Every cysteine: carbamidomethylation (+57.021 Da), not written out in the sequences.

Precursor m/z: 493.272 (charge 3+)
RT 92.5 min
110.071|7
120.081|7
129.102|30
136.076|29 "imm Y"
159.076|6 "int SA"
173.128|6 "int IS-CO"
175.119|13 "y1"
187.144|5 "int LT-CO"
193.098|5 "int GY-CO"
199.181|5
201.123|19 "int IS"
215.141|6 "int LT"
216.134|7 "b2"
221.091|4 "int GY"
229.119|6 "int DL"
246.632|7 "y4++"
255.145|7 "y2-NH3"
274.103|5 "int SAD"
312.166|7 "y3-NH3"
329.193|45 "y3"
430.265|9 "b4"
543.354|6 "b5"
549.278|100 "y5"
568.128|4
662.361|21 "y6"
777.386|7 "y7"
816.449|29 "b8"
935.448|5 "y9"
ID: SKLTISADLGYGPR, 98%
Calculated monoisotopic mass: 1476.7936 Da
Bonds covered: 9 of 13
Neutral mass: 1476.794 Da
Order taken from the database: S1-K2, L3-T4, S6-A7, G12-P13

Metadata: Material from Caenorhabditis elegans was analysed. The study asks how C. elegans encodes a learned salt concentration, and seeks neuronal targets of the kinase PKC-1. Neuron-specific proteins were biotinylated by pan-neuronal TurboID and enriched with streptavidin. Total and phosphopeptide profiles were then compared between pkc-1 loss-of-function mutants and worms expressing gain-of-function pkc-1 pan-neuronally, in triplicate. Experimental condition: material: whole animals, neuronal proteins labelled by TurboID; genotype: pkc-1(nj3) loss of function; pan-neuronal TurboID; time: young adult; extract: streptavidin-enriched proteins, total peptides. The proteins had been digested by trypsin. The peptide ions were fragmented by HCD; the mass spectrometer was Q Exactive HF.